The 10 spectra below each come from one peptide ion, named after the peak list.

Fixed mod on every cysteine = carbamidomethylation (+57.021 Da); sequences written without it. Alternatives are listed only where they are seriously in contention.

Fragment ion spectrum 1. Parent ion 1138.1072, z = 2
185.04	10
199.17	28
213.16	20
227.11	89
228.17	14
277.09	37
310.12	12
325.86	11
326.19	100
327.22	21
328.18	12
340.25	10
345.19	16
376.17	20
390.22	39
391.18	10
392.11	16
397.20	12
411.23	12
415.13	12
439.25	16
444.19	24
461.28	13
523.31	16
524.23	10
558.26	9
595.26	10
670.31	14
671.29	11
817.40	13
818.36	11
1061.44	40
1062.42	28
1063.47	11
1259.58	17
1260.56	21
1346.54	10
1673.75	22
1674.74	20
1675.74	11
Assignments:
y4	523.31
y5	670.31
y6	817.40
y8	1061.44
y10	1259.58
y11	1346.54
y14	1673.75
b2	227.11
b3	326.19
b4	439.25
y2-NH3	277.09
a2	199.17
a4	411.23
y8 13C	1062.42
y14 13C	1674.74
Interpretation: ILVLYPETSPTPFFFTQFK, firm
Mods: none
Molecular formula: C114H163N21O28
Share of listed intensity explained: 56%
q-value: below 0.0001
From protein: Capsular polysaccharide biosynthesis protein-like (Tery_3098, Q10ZU1)
Residues whose order the peaks leave open: P6-T8, P10-T11, P12-F13, T16-K19

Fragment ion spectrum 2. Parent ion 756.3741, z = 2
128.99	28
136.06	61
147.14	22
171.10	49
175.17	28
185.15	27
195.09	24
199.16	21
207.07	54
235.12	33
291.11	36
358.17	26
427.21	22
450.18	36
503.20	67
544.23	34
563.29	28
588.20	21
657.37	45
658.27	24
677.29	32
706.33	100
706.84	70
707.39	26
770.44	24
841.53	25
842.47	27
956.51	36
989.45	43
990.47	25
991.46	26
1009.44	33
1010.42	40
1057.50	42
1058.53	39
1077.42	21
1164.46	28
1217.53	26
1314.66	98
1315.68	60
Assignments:
y1	147.14
y4	450.18
y5	563.29
y9	989.45
b2	235.12
y1-H2O	128.99
a2	207.07
immonium Y	136.06
y9 13C	990.47
Interpretation: AYSNSPSEIITMAK, good
Mods: none
Molecular formula: C65H106N16O23S
Share of listed intensity explained: 22%
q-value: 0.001
From protein: beta-N-acetylhexosaminidase (Tery_3725, Q10Y93)
Residues whose order the peaks leave open: A1-Y2, S3-S5, P6-I9, T11-A13

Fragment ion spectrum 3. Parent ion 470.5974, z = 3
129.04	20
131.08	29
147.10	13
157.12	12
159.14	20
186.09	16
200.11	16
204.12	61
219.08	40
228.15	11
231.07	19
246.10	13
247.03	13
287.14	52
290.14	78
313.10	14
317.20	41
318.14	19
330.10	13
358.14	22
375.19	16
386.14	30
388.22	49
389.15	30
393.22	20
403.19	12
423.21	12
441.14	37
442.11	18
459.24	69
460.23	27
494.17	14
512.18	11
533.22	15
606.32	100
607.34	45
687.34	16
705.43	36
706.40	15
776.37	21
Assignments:
y1	147.10
y2	204.12
y3	317.20
y4	388.22
y5	459.24
y6	606.32
y7	705.43
y8	776.37
b3	287.14
b4	386.14
b5	533.22
b8++	403.19
y1-H2O	129.04
y2-H2O	186.09
b7-H2O	687.34
a2	131.08
b2 or y3++	159.14
y5 13C	460.23
y6 13C	607.34
y7 13C	706.40
Interpretation: SAQVFTAVFAALGK, firm
Mods: none
Molecular formula: C66H104N16O18
Share of listed intensity explained: 62%
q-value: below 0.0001
From protein: Dihydropteroate synthase (Tery_0697, Q118E2)
Residues whose order the peaks leave open: S1-Q3

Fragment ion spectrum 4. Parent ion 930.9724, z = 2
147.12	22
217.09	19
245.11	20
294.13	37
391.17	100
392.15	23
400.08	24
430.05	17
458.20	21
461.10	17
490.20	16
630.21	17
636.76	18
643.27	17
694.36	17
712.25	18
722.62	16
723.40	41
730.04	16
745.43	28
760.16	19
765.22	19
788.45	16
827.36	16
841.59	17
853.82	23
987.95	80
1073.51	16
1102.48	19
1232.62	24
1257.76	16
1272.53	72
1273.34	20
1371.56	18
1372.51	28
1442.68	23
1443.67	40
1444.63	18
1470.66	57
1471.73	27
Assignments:
y1	147.12
y2	294.13
y3	391.17
y4	490.20
y12++	694.36
b6	630.21
b12	1272.53
b12++	636.76
b13	1371.56
b14	1470.66
a14	1442.68
y3 13C	392.15
b12 13C	1273.34
b14 13C	1471.73
Interpretation: SGVDDRPLSSEEVVPFK, good
Mods: none
Molecular formula: C81H129N21O29
Share of listed intensity explained: 44%
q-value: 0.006
From protein: Uncharacterized protein (Tery_5011, Q10V01)
Residues whose order the peaks leave open: S1-D5, P7-E12

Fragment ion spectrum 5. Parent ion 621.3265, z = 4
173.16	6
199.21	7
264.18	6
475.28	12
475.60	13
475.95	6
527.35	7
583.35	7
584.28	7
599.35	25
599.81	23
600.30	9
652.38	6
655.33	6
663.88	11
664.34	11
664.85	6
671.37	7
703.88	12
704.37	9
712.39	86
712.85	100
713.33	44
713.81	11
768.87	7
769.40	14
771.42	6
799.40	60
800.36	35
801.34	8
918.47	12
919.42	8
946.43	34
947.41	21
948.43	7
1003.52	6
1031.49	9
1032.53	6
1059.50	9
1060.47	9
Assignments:
y4	527.35
y4++	264.18
y6	769.40
y8	1003.52
y10++	599.35
y11++	664.34
y12++	712.85
y12+++	475.60
y13++	768.87
b5	583.35
b7	799.40
b8	946.43
b9	1059.50
b6-H2O	652.38
a7	771.42
a8	918.47
a9	1031.49
b7 13C	800.36
b8 13C	947.41
Interpretation: RPDTISEFLPEGHYALEVRPR, firm
Mods: none
Molecular formula: C111H172N32O33
Share of listed intensity explained: 57%
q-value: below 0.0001
From protein: Peptidase-like (Tery_1892, Q114C6)
Residues whose order the peaks leave open: R1-I5, S6-E7, G12-H13, Y14-A15, L16-E17, V18-R21

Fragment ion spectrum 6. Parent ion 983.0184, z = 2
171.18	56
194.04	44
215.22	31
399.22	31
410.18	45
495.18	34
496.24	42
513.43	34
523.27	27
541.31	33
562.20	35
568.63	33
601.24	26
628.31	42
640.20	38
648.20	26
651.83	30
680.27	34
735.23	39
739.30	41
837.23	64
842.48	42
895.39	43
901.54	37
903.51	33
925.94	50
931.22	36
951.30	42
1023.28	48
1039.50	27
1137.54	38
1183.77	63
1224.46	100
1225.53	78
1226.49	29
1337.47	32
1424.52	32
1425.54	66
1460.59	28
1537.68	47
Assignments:
y7	837.23
y9	1023.28
y10	1137.54
y11	1224.46
y12	1337.47
y13	1424.52
y14	1537.68
b5	541.31
b6	628.31
b4-H2O	410.18
b5-H2O	523.27
y11 13C	1225.53
Interpretation: KGIEISISNGEVTYDLAR, good
Mods: none
Molecular formula: C85H141N23O30
Share of listed intensity explained: 35%
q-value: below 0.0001
From protein: Isocitrate dehydrogenase [NADP] (Tery_0071, Q11A94)
Residues whose order the peaks leave open: K1-E4, G10-E11, V12-R18

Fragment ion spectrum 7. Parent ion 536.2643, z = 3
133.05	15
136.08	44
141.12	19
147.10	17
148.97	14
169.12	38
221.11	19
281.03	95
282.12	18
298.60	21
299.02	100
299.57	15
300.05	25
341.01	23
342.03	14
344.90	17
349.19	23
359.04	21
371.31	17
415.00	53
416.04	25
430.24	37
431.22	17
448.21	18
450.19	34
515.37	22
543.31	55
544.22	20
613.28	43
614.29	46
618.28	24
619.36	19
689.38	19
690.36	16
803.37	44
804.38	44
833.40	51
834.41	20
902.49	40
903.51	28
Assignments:
y1	147.10
y3	349.19
y4	450.19
y5	613.28
y7	833.40
b3	359.04
b4	430.24
b5	543.31
b6	614.29
immonium Y	136.08
b5 13C	544.22
y7 13C	834.41
Interpretation: KETAIACGYYTTTK, firm
Mods: only the fixed ones
Molecular formula: C70H111N17O24S
Share of listed intensity explained: 33%
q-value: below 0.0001
From protein: SpoVT-AbrB domain-containing protein (Tery_0493, Q118X5)
Residues whose order the peaks leave open: K1-T3, G8-Y9

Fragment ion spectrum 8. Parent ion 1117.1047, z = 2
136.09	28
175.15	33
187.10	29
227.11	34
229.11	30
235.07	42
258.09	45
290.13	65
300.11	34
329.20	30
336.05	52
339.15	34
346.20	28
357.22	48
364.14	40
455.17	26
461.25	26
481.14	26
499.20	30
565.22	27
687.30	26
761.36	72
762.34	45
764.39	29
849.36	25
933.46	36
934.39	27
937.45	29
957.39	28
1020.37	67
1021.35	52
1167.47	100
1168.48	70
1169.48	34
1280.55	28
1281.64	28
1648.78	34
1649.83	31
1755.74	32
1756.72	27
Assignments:
y7	687.30
y9	937.45
y15	1648.78
b2	187.10
b3	258.09
b4	357.22
b4-H2O	339.15
a4	329.20
y15 13C	1649.83
Interpretation: SVAVEVPNVSWQHIGGLDVVK, good
Mods: none
Molecular formula: C101H161N27O30
Share of listed intensity explained: 20%
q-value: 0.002
From protein: Vesicle-fusing ATPase (Tery_2337, Q112L7)
Residues whose order the peaks leave open: S1-V2, E5-V6, P7-Q12, H13-I14, G15-K21

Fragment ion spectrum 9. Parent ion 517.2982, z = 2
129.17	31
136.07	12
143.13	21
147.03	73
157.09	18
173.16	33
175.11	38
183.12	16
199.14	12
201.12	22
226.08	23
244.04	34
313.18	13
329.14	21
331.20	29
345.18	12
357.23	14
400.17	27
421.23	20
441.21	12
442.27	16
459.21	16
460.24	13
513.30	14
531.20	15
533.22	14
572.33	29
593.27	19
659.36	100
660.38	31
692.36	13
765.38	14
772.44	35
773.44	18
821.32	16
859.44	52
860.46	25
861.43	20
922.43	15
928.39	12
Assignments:
y3	331.20
y4	459.21
y5	572.33
y6	659.36
y7	772.44
y8	859.44
b2	175.11
y1-H2O	129.17
y3-H2O	313.18
y4-H2O	441.21
y4-NH3	442.27
b2-H2O	157.09
b3-H2O	244.04
b4-H2O	357.23
y1 or a2	147.03
y6 13C	660.38
y7 13C	773.44
y8 13C	860.46
Interpretation: SSSLSLQALK, firm
Mods: none
Molecular formula: C44H80N12O16
Share of listed intensity explained: 60%
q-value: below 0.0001
From protein: NADPH-dependent FMN reductase (Tery_3252, Q10ZF8)
Residues whose order the peaks leave open: A8-K10

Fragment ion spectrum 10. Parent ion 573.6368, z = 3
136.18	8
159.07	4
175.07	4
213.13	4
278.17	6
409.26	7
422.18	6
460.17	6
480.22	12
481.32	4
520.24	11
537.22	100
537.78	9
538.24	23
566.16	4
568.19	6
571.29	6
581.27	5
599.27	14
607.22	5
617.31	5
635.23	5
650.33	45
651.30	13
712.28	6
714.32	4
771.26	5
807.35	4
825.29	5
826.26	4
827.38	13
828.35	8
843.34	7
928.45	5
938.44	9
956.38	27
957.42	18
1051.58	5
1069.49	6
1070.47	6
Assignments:
y1	175.07
y3	409.26
y4	480.22
y5	537.22
y6	650.33
b6	599.27
b7	712.28
b8	827.38
b9	956.38
b10	1069.49
y5-NH3	520.24
b6-H2O	581.27
b9-H2O	938.44
b10-H2O	1051.58
a6	571.29
immonium Y	136.18
y4 13C	481.32
y6 13C	651.30
b8 13C	828.35
b9 13C	957.42
Interpretation: LPTGTEIDEIIGAAYR, firm
Mods: none
Molecular formula: C76H123N19O26
Share of listed intensity explained: 72%
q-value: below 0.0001
From protein: Phycobilisome linker polypeptide (Tery_2486, Q111Y0)
Residues whose order the peaks leave open: L1-E6, A14-Y15

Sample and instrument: Sample organism: Trichodesmium erythraeum IMS101. Proteins extracted, embedded in polyacrylamide tube gel, reduced, alkylated, trypsin digested, peptides extracted; label-free LC-MS/MS on Orbitrap Fusion. The sample: strain: IMS101. The protease used was trypsin. Instrument for these spectra: Orbitrap Fusion. Fragment tolerance: 0.5 m/z.